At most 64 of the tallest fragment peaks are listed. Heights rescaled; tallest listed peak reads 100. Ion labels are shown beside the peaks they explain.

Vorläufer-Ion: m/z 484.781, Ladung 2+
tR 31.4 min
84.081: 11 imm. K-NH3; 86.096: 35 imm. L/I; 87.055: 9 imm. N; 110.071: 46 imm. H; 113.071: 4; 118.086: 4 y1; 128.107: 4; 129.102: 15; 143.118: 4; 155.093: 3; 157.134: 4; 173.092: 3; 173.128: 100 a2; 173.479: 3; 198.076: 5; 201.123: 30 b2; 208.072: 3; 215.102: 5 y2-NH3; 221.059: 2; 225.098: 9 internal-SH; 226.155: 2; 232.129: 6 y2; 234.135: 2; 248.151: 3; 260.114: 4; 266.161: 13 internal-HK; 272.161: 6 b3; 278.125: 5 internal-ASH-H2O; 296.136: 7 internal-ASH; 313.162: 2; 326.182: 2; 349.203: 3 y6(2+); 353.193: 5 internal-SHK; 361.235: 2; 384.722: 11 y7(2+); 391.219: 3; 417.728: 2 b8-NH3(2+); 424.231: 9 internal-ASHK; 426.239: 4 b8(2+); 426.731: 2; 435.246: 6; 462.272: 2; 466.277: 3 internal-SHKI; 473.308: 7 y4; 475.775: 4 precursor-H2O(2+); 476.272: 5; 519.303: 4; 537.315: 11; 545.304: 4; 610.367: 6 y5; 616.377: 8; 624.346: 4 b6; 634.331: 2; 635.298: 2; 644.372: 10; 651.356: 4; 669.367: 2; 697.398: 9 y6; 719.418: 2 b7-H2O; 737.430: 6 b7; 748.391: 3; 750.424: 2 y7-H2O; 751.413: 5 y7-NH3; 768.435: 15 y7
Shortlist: {"SLASHKINV": "confident"}
Modifications: none
Molecular formula: C42H73N13O13
Explained intensity: 73%
Bonds covered: 7 of 8
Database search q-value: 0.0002
From protein: ATP-dependent DNA helicase DDX31 (DDX31, Q9H8H2)
Protein's organism: Homo sapiens
Precursor neutral mass: 967.547 Da
Order taken from the database: S1-L2

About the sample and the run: The sample is from Homo sapiens. Conditions of this sample: run type: fraction series; strain: SK-N-MC expressing HLA-A*02:01; material: cells; health: Ewing sarcoma; treatment: interferon gamma; dose: 100 IU/mL; time: 24 h; extract: HLA class I peptides (bb7.2 immunoprecipitation); fraction: 4. The spectra come from peptides that were not subjected to protease digestion. MS2 spectra: HCD, acquired on Orbitrap Fusion.